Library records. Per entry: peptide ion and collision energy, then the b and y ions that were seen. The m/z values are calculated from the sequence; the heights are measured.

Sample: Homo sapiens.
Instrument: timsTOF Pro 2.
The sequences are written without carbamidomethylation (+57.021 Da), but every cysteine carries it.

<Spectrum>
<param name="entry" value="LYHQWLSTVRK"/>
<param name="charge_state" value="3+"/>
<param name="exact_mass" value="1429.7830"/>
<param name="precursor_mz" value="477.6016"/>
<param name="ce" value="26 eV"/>
<mz>303.214 402.282 414.214 503.330 542.272 577.825 590.362 659.357 703.446 728.352 889.525 1017.584</mz>
<intensity>90 28 96 78 73 83 100 80 57 62 27 79</intensity>
<ion>"y2" "y3" "b3" "y4" "b4" "y9 2+" "y5" "y10 2+" "y6" "b5" "y7" "y8"</ion>
</Spectrum>

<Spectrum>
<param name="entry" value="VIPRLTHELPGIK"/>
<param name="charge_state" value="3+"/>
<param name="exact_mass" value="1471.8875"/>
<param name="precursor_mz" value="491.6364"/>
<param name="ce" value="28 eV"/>
<mz>213.160 260.197 414.271 473.777 527.355 530.319 579.398 607.356 630.875 656.398 663.898 680.445 687.417 793.457 946.547 1059.631</mz>
<intensity>20 20 55 23 16 23 13 15 100 15 17 17 19 11 14 11</intensity>
<ion>"b2" "y2" "y4" "b8 2+" "y5" "b9 2+" "b5" "b11 2+" "y11 2+" "y6" "b12 2+" "b6" "y12 2+" "y7" "b8" "b9"</ion>
</Spectrum>

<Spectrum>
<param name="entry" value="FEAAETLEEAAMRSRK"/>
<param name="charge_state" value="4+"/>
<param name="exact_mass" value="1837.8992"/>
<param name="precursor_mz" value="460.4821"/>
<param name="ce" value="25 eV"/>
<mz>277.118 348.155 374.716 410.235 419.193 474.756 539.277 548.235 595.819 646.343 649.283 725.338 748.425</mz>
<intensity>58 39 61 54 31 64 100 33 76 45 11 44 26</intensity>
<ion>"b2" "b3" "y6 2+" "y7 2+" "b4" "y8 2+" "y9 2+" "b5" "y10 2+" "y11 2+" "b6" "b13 2+" "y6"</ion>
</Spectrum>

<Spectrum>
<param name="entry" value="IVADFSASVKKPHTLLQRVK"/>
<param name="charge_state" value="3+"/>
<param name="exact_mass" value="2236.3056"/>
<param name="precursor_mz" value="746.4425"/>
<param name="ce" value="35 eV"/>
<mz>213.160 399.224 530.341 622.356 633.324 674.433 690.885 756.509 767.483 797.951 803.002 846.518 857.557 890.462 920.052 977.565 1013.084 1046.107 1062.618 1091.668 1146.652</mz>
<intensity>100 57 61 52 35 55 54 38 82 32 74 93 42 9 74 47 67 70 53 53 93</intensity>
<ion>"b2" "b4" "y4" "b12 2+" "b6" "y11 2+" "b13 2+" "y6" "y13 2+" "b15 2+" "y14 2+" "y15 2+" "y7" "b9" "y16 2+" "y17 2+" "y18 2+" "b19 2+" "y19 2+" "y9" "b11"</ion>
</Spectrum>

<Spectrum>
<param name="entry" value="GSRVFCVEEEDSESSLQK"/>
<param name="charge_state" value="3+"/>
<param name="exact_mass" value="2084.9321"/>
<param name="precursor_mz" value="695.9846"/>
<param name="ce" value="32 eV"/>
<mz>389.701 475.287 511.735 532.745 547.299 562.320 597.266 691.362 707.329 778.394 806.333 806.398 893.396 893.421 935.440 1022.464 1064.483 1151.506 1193.526 1280.549 1379.617</mz>
<intensity>69 57 16 83 64 80 97 90 55 29 77 52 100 62 18 66 64 32 83 30 62</intensity>
<ion>"y7 2+" "y4" "y9 2+" "b9 2+" "b5" "y5" "b10 2+" "y6" "b6" "y7" "b14 2+" "b7" "y15 2+" "y8" "b8" "y9" "b9" "y10" "b10" "y11" "y12"</ion>
</Spectrum>

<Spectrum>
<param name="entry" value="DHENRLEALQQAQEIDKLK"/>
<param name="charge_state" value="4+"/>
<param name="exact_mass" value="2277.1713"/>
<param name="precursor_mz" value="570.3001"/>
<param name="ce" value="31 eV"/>
<mz>253.093 388.292 483.225 503.319 539.767 600.833 603.797 616.403 667.826 703.345 745.445 757.415 765.364 767.374 873.504 894.406 944.541 965.444 1072.600 1078.528 1206.586 1334.645</mz>
<intensity>56 43 55 34 75 67 100 65 63 13 56 19 71 74 42 43 45 40 47 30 30 24</intensity>
<ion>"b2" "y3" "b8 2+" "y4" "b9 2+" "y10 2+" "b10 2+" "y5" "b11 2+" "b12 2+" "y6" "y13 2+" "b6" "b13 2+" "y7" "b7" "y8" "b8" "y9" "b9" "b10" "b11"</ion>
</Spectrum>

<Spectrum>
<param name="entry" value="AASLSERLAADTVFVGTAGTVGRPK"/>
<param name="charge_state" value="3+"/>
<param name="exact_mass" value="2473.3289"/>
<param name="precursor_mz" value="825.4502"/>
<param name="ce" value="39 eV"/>
<mz>358.190 400.267 457.288 472.270 485.769 521.804 556.357 593.807 595.338 643.341 657.404 695.396 714.426 716.875 766.409 785.463 828.457 845.444 880.963 886.510 943.532 958.539 970.532 1042.600 1085.559 1116.093 1164.619 1186.606 1189.669 1285.675 1432.743</mz>
<intensity>64 28 63 47 47 64 38 93 66 64 33 74 48 46 94 90 21 58 13 30 100 29 30 25 36 47 21 14 33 27 5</intensity>
<ion>"b7 2+" "y3" "y4" "y10 2+" "b10 2+" "y11 2+" "y5" "b12 2+" "y12 2+" "b13 2+" "y6" "y14 2+" "y7" "b14 2+" "b15 2+" "y8" "b8" "b17 2+" "b18 2+" "y9" "y10" "y19 2+" "b10" "y11" "b11" "b23 2+" "b24 2+" "b12" "y12" "b13" "b14"</ion>
</Spectrum>

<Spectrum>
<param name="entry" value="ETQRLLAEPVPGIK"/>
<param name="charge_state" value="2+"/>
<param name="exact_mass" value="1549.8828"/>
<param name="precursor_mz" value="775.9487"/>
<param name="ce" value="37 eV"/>
<mz>414.271 610.392 628.341 739.435 741.425 810.472 812.462 923.556 941.505 1137.626 1291.700</mz>
<intensity>100 27 30 36 21 24 24 16 32 34 9</intensity>
<ion>"y4" "y6" "b5" "y7" "b6" "y8" "b7" "y9" "b8" "b10" "b12"</ion>
</Spectrum>

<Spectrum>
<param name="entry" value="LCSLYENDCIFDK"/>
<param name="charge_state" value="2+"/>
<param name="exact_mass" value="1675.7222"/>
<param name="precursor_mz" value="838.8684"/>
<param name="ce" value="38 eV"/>
<mz>274.122 409.208 522.292 637.301 880.387 911.393 995.414 1040.435 1203.499 1268.529 1316.583 1403.615</mz>
<intensity>53 79 65 100 24 63 59 78 46 28 8 47</intensity>
<ion>"b2" "y3" "y4" "b5" "b7" "y7" "b8" "y8" "y9" "b10" "y10" "y11"</ion>
</Spectrum>

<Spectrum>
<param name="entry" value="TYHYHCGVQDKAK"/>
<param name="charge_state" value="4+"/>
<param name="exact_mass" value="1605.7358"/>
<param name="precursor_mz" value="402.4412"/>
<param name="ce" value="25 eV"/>
<mz>346.245 509.714 521.759 565.241 589.330 603.290 671.820 688.399 745.420 905.451</mz>
<intensity>73 81 100 78 94 75 73 35 73 63</intensity>
<ion>"y3" "b8 2+" "y9 2+" "b4" "y5" "y10 2+" "y11 2+" "y6" "y7" "y8"</ion>
</Spectrum>